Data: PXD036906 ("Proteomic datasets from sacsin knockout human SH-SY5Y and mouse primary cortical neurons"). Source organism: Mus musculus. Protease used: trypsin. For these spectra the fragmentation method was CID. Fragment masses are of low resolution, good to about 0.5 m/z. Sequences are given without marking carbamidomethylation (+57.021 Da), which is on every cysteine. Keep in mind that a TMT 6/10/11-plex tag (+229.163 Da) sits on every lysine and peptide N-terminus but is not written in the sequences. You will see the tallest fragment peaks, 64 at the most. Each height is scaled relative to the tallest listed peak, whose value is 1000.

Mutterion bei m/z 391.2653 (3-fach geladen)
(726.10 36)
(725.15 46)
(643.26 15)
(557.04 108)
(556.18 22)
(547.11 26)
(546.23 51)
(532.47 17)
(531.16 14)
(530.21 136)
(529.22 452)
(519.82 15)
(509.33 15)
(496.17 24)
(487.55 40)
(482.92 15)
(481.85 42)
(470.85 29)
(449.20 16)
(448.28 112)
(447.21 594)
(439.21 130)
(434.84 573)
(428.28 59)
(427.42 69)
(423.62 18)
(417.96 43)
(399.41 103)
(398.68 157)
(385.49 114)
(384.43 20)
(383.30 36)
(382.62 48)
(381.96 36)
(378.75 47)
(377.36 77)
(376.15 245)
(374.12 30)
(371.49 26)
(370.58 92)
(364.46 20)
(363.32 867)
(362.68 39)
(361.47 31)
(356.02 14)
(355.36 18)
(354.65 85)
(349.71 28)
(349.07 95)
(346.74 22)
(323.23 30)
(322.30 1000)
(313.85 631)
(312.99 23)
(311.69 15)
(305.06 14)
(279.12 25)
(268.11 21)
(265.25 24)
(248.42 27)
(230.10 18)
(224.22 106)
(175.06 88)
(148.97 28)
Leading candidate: TVVPVAK
Probability correct: 0.95
Modified residues: only the fixed ones; Chemical formula: C49[13C]8H100N10[15N]2O13; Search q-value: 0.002; From protein: Ketimine reductase mu-crystallin (Crym, O54983); Taxon: Mus musculus; Order not shown by the fragments: T1-V3
Assigned peaks: 322.30 -> y4++; 363.32 -> b5++; 313.85 -> b4++; 447.21 -> y2+; 529.22 -> b3+; 376.15 -> y1+; 398.68 -> b6++; 530.21 -> b3+ isotope; 385.49 -> p-H2O+++; 448.28 -> y2+ isotope; 224.22 -> y2++; 546.23 -> y3+